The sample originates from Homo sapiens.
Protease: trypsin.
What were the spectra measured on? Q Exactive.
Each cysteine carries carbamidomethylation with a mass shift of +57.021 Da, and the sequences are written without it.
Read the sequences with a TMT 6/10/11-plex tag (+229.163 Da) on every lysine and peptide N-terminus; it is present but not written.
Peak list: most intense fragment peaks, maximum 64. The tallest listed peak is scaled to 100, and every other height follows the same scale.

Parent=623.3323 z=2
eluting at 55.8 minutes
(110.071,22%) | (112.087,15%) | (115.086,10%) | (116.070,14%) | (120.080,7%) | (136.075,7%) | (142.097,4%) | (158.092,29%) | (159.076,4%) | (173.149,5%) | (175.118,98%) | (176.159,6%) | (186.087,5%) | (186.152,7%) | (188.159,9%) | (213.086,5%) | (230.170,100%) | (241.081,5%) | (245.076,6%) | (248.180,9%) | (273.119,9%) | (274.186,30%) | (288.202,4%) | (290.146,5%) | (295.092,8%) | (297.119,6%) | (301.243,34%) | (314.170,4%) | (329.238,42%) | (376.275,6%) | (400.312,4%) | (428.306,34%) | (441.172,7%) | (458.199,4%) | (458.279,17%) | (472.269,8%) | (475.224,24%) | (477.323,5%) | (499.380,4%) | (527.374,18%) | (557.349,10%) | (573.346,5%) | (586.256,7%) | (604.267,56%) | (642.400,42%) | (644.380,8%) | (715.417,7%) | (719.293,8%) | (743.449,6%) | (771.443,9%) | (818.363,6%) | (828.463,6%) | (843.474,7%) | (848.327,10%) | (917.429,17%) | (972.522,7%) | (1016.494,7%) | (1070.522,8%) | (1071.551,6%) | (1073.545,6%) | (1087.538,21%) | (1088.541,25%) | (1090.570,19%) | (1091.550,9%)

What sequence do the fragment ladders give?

In neutral form, the 2+ precursor at m/z 623.3323 has a mass of 1244.650 Da.

y ladder, starting at 19.018 for water plus a proton, read from the C-terminus:
y1 175.118: +156.100 = R
y2 290.146: +115.028 = D
y4 475.224: +185.078 = a gap (could be A + N, or G + Q, in either order)
y5 604.267: +129.043 = E
y6 719.293: +115.026 = D
y7 818.363: +99.070 = V
y8 917.429: +99.066 = V
Mass difference, last y ion to MH+: 328.23 = V with the terminal +229.16

b series, read from the N-terminus, beginning at a proton (1.007):
b1 329.238: +328.231 = V with the terminal +229.16
b2 428.306: +99.068 = V
b3 527.374: +99.068 = V
b4 642.400: +115.026 = D
b5 771.443: +129.043 = E
b6 828.463: +57.020 = G
b8 1071.551: +243.088 = a gap (could be D + Q, or E + N, or G + W, in either order)
Difference between MH+ less water and the last b ion: 156.10 = R

b 828.463 plus y 290.146 differs from the neutral mass plus two protons by 128.06 = Q

The spectrum matches VVVDEGQDR, whose calculated mass is 1244.656 Da.

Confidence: probable, 90%
Interpreted peaks: 112.09 -> immonium R-NH3, 158.09 -> y1-NH3+, 175.12 -> y1+, 186.09 -> internal GQ, 230.17 -> cleaved tag, 245.08 -> internal DE, 273.12 -> y2-NH3+, 290.15 -> y2+, 301.24 -> a1+, 314.17 -> internal VVD, 329.24 -> b1+, 400.31 -> a2+, 428.31 -> b2+, 458.20 -> y4-NH3+, 475.22 -> y4+, 499.38 -> a3+, 527.37 -> b3+, 586.26 -> y5-H2O+, 604.27 -> y5+, 642.40 -> b4+, 719.29 -> y6+, 743.45 -> a5+, 771.44 -> b5+, 818.36 -> y7+, 828.46 -> b6+, 917.43 -> y8+, 1071.55 -> b8+